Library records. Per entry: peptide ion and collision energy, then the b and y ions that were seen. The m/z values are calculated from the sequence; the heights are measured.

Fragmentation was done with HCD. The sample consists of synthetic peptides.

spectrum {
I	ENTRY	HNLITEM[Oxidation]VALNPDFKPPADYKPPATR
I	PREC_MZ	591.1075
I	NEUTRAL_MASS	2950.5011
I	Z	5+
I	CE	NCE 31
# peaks
175.119 = 10 [y1]
252.109 = 19 [b2]
271.158 = 36 [y5++]
276.167 = 9 [y2]
290.166 = 4 [b5++]
354.687 = 4 [b6++]
365.193 = 27 [b3]
404.884 = 4 [y11+++]
416.737 = 18 [y7++]
428.205 = 15 [b7++]
444.257 = 15 [y4]
477.739 = 5 [b8++]
478.277 = 42 [b4]
496.605 = 5 [y13+++]
513.258 = 3 [b9++]
534.947 = 3 [y14+++]
541.309 = 100 [y5]
558.296 = 12 [y10++]
567.298 = 52 [y15+++]
579.325 = 17 [b5]
605.313 = 25 [y16+++]
606.822 = 91 [y11++]
643.007 = 9 [y17+++]
645.333 = 6 [b17+++]
666.686 = 19 [y18+++]
669.404 = 4 [y6]
670.870 = 9 [y12++]
699.709 = 7 [y19+++]
707.354 = 4 [b19+++]
708.367 = 36 [b6]
744.404 = 15 [y13++]
801.917 = 7 [y14++]
825.418 = 5 [y22+++]
832.468 = 7 [y7]
850.444 = 52 [y15++]
855.403 = 28 [b7]
907.465 = 16 [y16++]
947.495 = 4 [y8]
954.471 = 4 [b8]
1212.637 = 19 [y11]
}

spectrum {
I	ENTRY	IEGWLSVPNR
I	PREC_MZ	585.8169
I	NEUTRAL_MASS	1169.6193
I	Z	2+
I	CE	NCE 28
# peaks
175.119 = 4 [y1]
243.134 = 50 [b2]
289.162 = 1 [y2]
300.155 = 22 [b3]
343.203 = 1 [y6++]
386.215 = 49 [y3]
436.243 = 2 [y7++]
464.754 = 1 [y8++]
485.283 = 18 [y4]
486.235 = 26 [b4]
529.275 = 1 [y9++]
572.315 = 100 [y5]
599.319 = 7 [b5]
685.399 = 86 [y6]
785.419 = 1 [b7]
871.478 = 10 [y7]
928.500 = 83 [y8]
1057.542 = 13 [y9]
}

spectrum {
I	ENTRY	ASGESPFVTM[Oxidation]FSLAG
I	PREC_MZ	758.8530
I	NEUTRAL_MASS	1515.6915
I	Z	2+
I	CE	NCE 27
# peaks
147.076 = 63 [y2]
159.076 = 16 [b2]
260.160 = 21 [y3]
345.140 = 36 [b4]
347.193 = 8 [y4]
432.173 = 68 [b5]
494.261 = 14 [y5]
641.296 = 10 [y6]
676.294 = 37 [b7]
742.344 = 35 [y7]
775.362 = 100 [b8]
876.410 = 19 [b9]
1023.445 = 48 [b10]
1085.534 = 28 [y10]
1170.514 = 20 [b11]
1257.546 = 55 [b12]
1370.630 = 13 [b13]
}

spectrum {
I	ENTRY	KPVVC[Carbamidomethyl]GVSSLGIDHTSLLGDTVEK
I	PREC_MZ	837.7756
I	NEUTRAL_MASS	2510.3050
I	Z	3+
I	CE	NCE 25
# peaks
147.113 = 41 [y1]
226.155 = 39 [b2]
276.155 = 54 [y2]
424.292 = 40 [b4]
476.271 = 30 [y4]
591.298 = 32 [y5]
600.317 = 94 [y11++]
648.320 = 36 [y6]
725.380 = 51 [b14++]
742.883 = 33 [y14++]
775.903 = 74 [b15++]
819.419 = 40 [b16++]
932.503 = 31 [b18++]
961.520 = 67 [y9]
1018.528 = 37 [b20++]
1044.518 = 82 [y20++]
1062.568 = 45 [y10]
1094.052 = 44 [y21++]
1143.586 = 56 [y22++]
1183.107 = 67 [b23++]
1192.112 = 100 [y23++]
1312.693 = 53 [b13]
}

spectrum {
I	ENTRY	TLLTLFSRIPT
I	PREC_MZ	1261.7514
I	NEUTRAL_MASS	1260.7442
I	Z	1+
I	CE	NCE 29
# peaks
215.139 = 5 [b2]
217.118 = 4 [y2]
328.223 = 5 [b3]
429.271 = 11 [b4]
486.303 = 5 [y4]
542.355 = 13 [b5]
573.336 = 8 [y5]
689.423 = 9 [b6]
720.404 = 8 [y6]
833.488 = 6 [y7]
932.556 = 100 [b8]
1045.641 = 69 [b9]
1142.693 = 11 [b10]
1160.704 = 58 [y10]
}